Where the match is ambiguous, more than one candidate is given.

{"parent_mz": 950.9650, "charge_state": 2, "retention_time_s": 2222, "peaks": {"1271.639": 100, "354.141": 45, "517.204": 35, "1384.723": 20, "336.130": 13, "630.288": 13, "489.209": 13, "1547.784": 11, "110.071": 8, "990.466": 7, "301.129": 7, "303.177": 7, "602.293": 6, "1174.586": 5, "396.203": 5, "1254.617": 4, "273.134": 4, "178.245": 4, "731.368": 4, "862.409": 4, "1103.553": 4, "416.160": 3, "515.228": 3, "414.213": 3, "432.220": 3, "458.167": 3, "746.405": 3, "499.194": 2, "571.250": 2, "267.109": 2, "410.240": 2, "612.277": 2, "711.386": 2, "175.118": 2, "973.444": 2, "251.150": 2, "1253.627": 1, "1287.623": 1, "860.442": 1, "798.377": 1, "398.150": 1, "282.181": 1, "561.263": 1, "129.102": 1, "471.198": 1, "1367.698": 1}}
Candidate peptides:
#1 SEHYLPAIQMGIEEQR - 99%
Molecular formula: C82H129N23O27S
Calculated monoisotopic mass: 1899.9149 Da
Matched intensity: 91%
Cleavages seen: 12 of 15
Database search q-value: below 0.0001
Residues the ladder does not order: S1-H3, G11-I12
Identified fragments: 110.071 H immonium, 175.118 y1, 267.109 int EH, 273.134 int HY-CO, 282.181 int LPA, 301.129 int HY, 303.177 y2, 336.130 b3-H2O, 354.141 b3, 410.240 int PAIQ, 414.213 y3-H2O, 432.220 y3, 489.209 a4, 499.194 b4-H2O, 517.204 b4, 561.263 y4, 602.293 a5, 612.277 b5-H2O, 630.288 b5, 731.368 y6, 798.377 b7, 862.409 y7, 973.444 y8-NH3, 990.466 y8, 1103.553 y9, 1174.586 y10, 1253.627 y11-H2O, 1254.617 y11-NH3, 1271.639 y11, 1367.698 y12-NH3, 1384.723 y12, 1547.784 y13

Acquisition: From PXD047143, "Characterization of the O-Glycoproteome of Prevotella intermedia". Sample origin: Prevotella intermedia ATCC 25611 = DSM 20706. Experimental condition: strain: ATCC 25611. Enzyme: trypsin. Mass spectrometer: Orbitrap Fusion Lumos.